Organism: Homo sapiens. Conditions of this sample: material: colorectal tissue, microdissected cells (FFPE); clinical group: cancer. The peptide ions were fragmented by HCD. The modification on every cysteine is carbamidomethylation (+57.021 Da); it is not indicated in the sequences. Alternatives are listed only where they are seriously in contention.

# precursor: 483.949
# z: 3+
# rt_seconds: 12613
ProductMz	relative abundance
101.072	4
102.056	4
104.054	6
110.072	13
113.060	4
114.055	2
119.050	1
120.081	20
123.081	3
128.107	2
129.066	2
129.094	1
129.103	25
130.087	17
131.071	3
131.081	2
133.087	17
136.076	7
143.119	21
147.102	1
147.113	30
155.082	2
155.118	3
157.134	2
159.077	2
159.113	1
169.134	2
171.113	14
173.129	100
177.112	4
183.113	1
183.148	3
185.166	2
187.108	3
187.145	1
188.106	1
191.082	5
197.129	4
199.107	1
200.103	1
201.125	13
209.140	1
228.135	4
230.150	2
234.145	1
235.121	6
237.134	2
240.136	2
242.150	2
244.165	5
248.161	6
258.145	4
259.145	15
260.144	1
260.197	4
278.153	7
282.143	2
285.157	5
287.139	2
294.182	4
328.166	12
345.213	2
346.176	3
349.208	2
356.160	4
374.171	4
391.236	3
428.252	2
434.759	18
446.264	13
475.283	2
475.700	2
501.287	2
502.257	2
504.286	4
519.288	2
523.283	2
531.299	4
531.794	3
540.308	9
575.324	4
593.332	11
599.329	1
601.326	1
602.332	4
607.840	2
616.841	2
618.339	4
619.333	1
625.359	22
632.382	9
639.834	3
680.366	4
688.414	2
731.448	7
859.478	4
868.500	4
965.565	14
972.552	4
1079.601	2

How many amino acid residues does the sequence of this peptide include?
Length: 13 residues.

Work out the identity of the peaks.
147.11: y(1)
278.15: y(2)
391.24: y(3)
519.29: y(4)
632.38: y(5)
731.45: y(6)
868.50: y(7)
434.76: y(7)^2
965.57: y(8)
1079.60: y(9)
540.31: y(9)^2
625.36: y(11)^2
201.13: b(2)
258.15: b(3)
129.10: y(1)-H2O
130.09: y(1)-NH3
260.14: y(2)-H2O
501.29: y(4)-H2O
531.79: y(9)-NH3^2
616.84: y(11)-NH3^2
183.11: b(2)-H2O
240.14: b(3)-H2O
173.13: a(2)
230.15: a(3)
143.12: internal-LG-CO
171.11: internal-LG
209.14: internal-HV-CO
228.14: internal-IN
235.12: internal-PH
237.13: internal-HV
242.15: internal-LQ
285.16: internal-GIN
688.41: internal-PHVLQI
101.07: imm. Q
104.05: imm. M
110.07: imm. H

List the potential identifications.
SLGINPHVLQIMK 99%

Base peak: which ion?
m/z 173.129 = a(2); the first 2 residues (SL), charge 1+, minus CO.

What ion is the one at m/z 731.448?
m/z 731.448: y(6), the last 6 residues (VLQIMK), charge 1+.

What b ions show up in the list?
b2 and b3.

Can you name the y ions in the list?
y1, y2, y3, y4, y5, y6, y7, y8, y9 and y11.